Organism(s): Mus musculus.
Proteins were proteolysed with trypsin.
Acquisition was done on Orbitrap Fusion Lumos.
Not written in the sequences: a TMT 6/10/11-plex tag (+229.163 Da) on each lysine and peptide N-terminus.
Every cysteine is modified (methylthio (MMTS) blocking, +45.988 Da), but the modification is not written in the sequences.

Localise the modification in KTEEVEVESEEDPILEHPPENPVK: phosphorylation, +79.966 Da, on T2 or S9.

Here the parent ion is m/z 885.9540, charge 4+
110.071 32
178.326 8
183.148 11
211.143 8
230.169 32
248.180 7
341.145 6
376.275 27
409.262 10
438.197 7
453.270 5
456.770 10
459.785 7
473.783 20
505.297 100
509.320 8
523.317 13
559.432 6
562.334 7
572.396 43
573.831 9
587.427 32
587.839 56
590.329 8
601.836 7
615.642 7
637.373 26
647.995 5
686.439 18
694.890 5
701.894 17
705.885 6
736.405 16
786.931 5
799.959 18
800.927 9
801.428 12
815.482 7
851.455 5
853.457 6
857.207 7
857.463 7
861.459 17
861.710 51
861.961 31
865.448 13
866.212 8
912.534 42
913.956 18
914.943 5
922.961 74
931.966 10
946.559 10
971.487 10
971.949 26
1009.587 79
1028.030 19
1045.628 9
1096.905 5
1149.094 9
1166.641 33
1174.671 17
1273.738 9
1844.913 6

The signal assigned to b4^2 at 473.783, b6^2 at 587.839 and b7^2 at 637.373 is compatible with S9 and not with T2. The position is S9, as in KTEEVEVES[Phospho]EEDPILEHPPENPVK.

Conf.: high, 99%
Matched peaks:
505.297  y7^2
1009.587  y7
922.961  b12-H3PO4^2
587.839  b6^2
861.710  precursor-H3PO4^4+i
572.396  y3
912.534  y6
110.071  imm(H)
587.427  b1
230.169  intact tag
861.961  precursor-H3PO4^4+2i
376.275  y1
637.373  b7^2
971.949  b12^2
473.783  b4^2
1028.030  b14-H3PO4^2
799.959  y12^2
686.439  y4
861.459  precursor-H3PO4^4
1174.671  b6
701.894  b8^2
736.405  b9-H3PO4^2
523.317  b5^2
865.448  b11-H3PO4^2
801.428  b10-H3PO4^2+i
183.148  internal PI-CO
971.487  b13-H3PO4^2
456.770  y6^2
409.262  b3^2
946.559  b4
800.927  b10-H3PO4^2
1273.738  b7
1045.628  b5
1149.094  b16-H3PO4^2
573.831  y8^2
211.143  internal PI
590.329  internal PILEH
438.197  internal PPEN
815.482  y5
857.463  y13^2
341.145  internal PEN
559.432  a1
1844.913  b12-H3PO4
453.270  internal PILE
694.890  y10^2